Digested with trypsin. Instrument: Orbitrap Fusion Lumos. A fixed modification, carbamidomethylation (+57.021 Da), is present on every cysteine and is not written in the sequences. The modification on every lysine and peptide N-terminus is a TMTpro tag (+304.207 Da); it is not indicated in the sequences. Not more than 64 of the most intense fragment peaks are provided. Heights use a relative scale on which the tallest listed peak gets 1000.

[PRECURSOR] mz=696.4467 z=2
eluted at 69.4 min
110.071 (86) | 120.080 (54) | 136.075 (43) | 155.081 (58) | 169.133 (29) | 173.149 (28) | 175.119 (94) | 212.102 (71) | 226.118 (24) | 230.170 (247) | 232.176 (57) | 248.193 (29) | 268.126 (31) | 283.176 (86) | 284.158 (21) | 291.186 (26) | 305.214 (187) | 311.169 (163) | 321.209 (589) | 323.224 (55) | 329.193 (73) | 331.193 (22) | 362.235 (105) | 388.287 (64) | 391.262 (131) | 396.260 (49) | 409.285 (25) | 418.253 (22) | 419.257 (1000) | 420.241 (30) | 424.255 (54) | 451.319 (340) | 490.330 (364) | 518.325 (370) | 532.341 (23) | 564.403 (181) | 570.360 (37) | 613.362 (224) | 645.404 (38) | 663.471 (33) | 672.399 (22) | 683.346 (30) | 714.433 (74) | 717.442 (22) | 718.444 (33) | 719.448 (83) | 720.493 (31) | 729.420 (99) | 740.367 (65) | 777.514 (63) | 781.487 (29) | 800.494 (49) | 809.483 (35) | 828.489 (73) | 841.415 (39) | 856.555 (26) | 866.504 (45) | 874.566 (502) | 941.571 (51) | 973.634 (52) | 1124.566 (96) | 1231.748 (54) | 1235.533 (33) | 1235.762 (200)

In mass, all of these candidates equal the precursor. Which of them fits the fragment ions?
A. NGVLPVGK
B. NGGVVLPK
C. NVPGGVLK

Answer: C
Match counts for b and y ions: 5 for A, 4 for B and 13 for C.

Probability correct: 99%
Peak annotations:
* 155.081 = int PG
* 212.102 = int PGG
* 305.214 = cleaved tag
* 311.169 = int VPGG
* 391.262 = a1
* 419.257 = b1
* 424.255 = int PGGVL
* 451.319 = y1
* 490.330 = a2
* 518.325 = b2
* 564.403 = y2
* 663.471 = y3
* 672.399 = b4
* 720.493 = y4
* 729.420 = b5
* 777.514 = y5
* 800.494 = a6
* 828.489 = b6
* 874.566 = y6
* 941.571 = b7
* 973.634 = y7